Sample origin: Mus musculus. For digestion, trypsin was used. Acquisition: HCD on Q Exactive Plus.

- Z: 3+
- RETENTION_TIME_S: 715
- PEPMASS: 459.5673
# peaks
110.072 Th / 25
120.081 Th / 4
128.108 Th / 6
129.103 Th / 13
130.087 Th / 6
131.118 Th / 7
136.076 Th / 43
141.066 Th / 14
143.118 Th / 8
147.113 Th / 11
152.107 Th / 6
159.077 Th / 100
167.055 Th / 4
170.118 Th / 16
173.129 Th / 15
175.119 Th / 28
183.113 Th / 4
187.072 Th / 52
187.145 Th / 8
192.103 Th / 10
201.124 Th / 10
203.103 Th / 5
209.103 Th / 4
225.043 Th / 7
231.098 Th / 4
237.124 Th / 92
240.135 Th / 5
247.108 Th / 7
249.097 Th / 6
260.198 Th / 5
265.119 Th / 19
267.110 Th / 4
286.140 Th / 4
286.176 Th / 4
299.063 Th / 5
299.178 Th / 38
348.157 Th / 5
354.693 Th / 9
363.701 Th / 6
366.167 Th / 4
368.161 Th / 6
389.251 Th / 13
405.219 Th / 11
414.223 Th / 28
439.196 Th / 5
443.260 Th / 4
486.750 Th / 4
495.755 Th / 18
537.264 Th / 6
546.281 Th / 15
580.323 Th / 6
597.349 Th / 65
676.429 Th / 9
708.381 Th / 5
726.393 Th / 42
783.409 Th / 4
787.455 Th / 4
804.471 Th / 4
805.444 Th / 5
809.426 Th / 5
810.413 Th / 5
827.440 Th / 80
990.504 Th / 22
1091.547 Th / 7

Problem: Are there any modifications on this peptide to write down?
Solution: Yes. What should be reported: hydroxyisobutyrylation on K10.

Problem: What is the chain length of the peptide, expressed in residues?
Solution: The peptide is 11 residues long.

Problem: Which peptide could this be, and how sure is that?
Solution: DAVTYTEHAK[+86.0368]R [good]

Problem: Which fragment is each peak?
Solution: a2 (159.077) | int(TY-CO) (237.124) | y6 (827.440) | y4 (597.349) | b2 (187.072) | immonium Y (136.076) | y5 (726.393) | y4^2 (299.178) | y6^2 (414.223) | y1 (175.119) | immonium H (110.072) | y7 (990.504) | int(TY) (265.119) | y7^2 (495.755) | y8^2 (546.281) | int(VT-CO) (173.129) | y2 (389.251) | y6-H2O^2 (405.219) | int(VT) (201.124) | y5-H2O^2 (354.693) | y8 (1091.547) | int(TY-H2O) (247.108) | y4-NH3 (580.323) | int(EH-H2O) (249.097) | y5^2 (363.701) | int(TE-CO) (203.103) | int(TYT-H2O) (348.157) | y6-H2O (809.426) | int(TEHA) (439.196) | y6-NH3 (810.413) | y5-H2O (708.381) | int(TE) (231.098) | int(VT-H2O) (183.113) | int(TYT) (366.167) | b3 (286.140) | y3-NH3 (443.260) | int(AK[+86.0368]) (286.176) | int(EH) (267.110) | int(HA) (209.103) | y7-H2O^2 (486.750)

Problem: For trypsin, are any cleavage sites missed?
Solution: Zero.

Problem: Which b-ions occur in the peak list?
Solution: b2 and b3.

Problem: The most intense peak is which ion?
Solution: m/z 159.077 = a2; the first 2 residues (DA), charge 1+, minus CO.